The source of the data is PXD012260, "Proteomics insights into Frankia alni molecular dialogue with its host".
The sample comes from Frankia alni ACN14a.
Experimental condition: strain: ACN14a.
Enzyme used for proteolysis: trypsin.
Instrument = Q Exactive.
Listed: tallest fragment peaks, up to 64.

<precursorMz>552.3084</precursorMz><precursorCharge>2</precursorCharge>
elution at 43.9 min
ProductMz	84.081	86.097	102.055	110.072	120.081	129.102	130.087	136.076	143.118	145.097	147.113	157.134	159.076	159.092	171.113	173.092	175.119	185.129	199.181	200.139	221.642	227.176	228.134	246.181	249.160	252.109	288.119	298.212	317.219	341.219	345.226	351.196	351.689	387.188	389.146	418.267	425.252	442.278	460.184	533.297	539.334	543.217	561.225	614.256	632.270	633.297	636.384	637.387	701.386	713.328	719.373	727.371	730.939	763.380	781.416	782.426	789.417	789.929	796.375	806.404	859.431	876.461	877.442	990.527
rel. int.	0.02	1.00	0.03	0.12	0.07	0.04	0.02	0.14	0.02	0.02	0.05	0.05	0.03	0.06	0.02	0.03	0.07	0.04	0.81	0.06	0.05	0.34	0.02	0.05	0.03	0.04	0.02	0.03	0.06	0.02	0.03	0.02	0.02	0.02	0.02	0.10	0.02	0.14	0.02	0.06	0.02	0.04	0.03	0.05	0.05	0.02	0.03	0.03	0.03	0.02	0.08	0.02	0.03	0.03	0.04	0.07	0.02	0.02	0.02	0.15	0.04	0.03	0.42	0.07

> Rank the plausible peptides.
LLASWDTAVK
Reliability: 0.99

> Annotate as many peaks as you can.
84.081 = immonium K-NH3; 86.097 = immonium L/I; 129.102 = y1-H2O+; 130.087 = y1-NH3+; 143.118 = AV-CO internal; 145.097 = TA-CO internal; 147.113 = y1+; 157.134 = LA-CO internal; 159.076 = AS internal; 159.092 = immonium W; 171.113 = AV internal; 173.092 = TA internal; 185.129 = LA internal; 199.181 = a2+; 227.176 = b2+; 246.181 = y2+; 288.119 = DTA internal; 298.212 = b3+; 317.219 = y3+; 387.188 = DTAV internal; 389.146 = SWD internal; 418.267 = y4+; 460.184 = ASWD internal; 533.297 = y5+; 719.373 = y6+; 806.404 = y7+; 859.431 = y8-H2O+; 877.442 = y8+; 990.527 = y9+

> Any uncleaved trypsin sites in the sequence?
Zero missed sites.